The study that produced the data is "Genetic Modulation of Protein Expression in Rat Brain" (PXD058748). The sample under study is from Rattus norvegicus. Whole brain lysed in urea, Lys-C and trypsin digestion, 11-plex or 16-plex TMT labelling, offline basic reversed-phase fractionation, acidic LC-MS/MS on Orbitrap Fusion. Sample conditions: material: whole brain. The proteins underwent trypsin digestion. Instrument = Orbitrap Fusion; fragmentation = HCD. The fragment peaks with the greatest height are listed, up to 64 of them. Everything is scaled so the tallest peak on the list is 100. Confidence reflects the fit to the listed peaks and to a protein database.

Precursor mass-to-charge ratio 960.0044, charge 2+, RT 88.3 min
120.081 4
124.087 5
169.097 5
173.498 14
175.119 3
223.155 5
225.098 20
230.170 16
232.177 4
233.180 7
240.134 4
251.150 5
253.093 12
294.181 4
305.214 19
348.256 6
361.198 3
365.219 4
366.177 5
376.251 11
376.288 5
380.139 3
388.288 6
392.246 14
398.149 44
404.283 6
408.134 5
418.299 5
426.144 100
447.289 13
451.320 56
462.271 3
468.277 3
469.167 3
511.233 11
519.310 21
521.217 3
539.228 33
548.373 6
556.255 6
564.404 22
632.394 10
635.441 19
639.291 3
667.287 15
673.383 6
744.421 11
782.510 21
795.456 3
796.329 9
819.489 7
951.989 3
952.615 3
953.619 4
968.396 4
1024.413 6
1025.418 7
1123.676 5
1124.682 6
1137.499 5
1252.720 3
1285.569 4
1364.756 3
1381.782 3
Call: (+42.01)-MDHLQEGNGIFALK(+304.21)
Confidence: 99%
Next best: none
Mods: acetylation on the N-terminus and a TMTpro tag on K14; Monoisotopic mass: 1917.9943 Da; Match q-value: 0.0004; From protein: Serpin B6 (Serpinb6a, A0ABK0LM84); Position in protein: 65-78; Species: Rattus norvegicus; Residues the ladder does not order: M1-H3, G7-N8
Identified fragments: F immonium = 120.081; HL-28 internal = 223.155; DH-28 internal = 225.098; HL internal = 251.150; DH internal = 253.093; cleaved tag = 305.214; DHL internal = 366.177; a3 = 398.149; b3-18 = 408.134; b3 = 426.144; y1 = 451.320; a4 = 511.233; b4-18 = 521.217; b4 = 539.228; y2 = 564.404; y3 = 635.441; a5 = 639.291; b5 = 667.287; y4 = 782.510; b6 = 796.329; y6 = 952.615; y6 13C = 953.619; b9 = 1024.413; y8 = 1123.676; y8 13C = 1124.682; b10 = 1137.499; y9 = 1252.720